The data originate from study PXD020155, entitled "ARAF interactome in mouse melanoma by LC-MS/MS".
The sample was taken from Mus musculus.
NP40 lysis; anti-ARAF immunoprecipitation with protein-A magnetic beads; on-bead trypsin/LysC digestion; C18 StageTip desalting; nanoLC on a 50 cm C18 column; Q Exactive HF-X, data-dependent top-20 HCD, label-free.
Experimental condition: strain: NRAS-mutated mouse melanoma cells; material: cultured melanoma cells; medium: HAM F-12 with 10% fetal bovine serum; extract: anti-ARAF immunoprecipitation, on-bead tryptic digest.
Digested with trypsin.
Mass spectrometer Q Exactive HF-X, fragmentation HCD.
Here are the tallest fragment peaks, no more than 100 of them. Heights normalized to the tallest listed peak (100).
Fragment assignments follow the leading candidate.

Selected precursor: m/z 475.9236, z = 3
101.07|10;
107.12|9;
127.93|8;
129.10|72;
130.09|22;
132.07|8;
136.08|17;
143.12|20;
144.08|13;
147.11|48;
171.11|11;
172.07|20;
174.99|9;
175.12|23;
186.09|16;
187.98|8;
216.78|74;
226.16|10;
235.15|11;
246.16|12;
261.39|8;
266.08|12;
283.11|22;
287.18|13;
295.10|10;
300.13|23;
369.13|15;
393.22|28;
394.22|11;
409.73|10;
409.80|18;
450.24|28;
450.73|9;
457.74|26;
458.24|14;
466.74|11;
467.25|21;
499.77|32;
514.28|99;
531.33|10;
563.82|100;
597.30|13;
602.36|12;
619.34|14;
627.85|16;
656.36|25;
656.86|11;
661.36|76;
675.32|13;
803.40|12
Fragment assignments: 101.07: immonium Q, 129.10: y1-18, 130.09: y1-17, 144.08: a2, 147.11: y1, 172.07: b2, 186.09: internal GQ, 283.11: b3-17, 287.18: y4^2, 300.13: b3, 393.22: y6^2, 457.74: y7^2, 514.28: y8^2, 563.82: y9^2, 619.34: y10-17^2, 627.85: y10^2, 656.36: y11^2
Peptide: NGQVIEPDRNRK
Estimated confidence: 0.99
Chemical formula: C58H100N22O20
Monoisotopic mass: 1424.7484 Da
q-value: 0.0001
Observed mass: 1424.749 Da
Stretches of unproven order: P7-D8, R9-R11